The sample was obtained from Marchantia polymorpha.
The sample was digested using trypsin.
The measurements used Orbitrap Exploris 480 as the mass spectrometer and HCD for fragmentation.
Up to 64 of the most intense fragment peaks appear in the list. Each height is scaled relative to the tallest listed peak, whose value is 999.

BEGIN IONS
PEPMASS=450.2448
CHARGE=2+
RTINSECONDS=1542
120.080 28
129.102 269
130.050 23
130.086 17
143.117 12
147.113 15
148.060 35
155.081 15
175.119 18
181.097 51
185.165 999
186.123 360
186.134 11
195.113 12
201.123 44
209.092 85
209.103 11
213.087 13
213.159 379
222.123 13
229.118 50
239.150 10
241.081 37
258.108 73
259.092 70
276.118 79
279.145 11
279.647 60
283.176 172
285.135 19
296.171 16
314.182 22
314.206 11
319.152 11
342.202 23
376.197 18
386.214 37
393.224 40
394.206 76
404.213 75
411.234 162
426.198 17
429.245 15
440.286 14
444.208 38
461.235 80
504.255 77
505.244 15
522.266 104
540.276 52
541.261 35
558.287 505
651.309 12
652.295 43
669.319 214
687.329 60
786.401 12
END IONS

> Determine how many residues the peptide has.
It contains 8 residues.

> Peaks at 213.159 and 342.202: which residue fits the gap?
The observed gap, 129.043, agrees with the residue mass of glutamate (E), 129.043.

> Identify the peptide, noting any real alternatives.
LVEPGKQE
Match confidence: 0.99

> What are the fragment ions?
m/z 130.050: y1-18
m/z 148.060: y1
m/z 155.081: internal-PG
m/z 185.165: a2
m/z 186.123: internal-GK
m/z 201.123: internal-VE-28
m/z 213.159: b2
m/z 229.118: internal-VE
m/z 258.108: y2-18
m/z 259.092: y2-17
m/z 276.118: y2
m/z 279.647: y5(2+)
m/z 283.176: internal-PGK
m/z 314.182: internal-GKQ
m/z 314.206: a3
m/z 342.202: b3
m/z 404.213: y3
m/z 411.234: internal-PGKQ
m/z 444.208: y4-17
m/z 461.235: y4
m/z 540.276: y5-18
m/z 541.261: y5-17
m/z 558.287: y5
m/z 669.319: y6-18
m/z 687.329: y6
m/z 786.401: y7

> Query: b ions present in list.
b2 and b3.

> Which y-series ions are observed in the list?
y1, y2, y3, y4, y5, y6 and y7.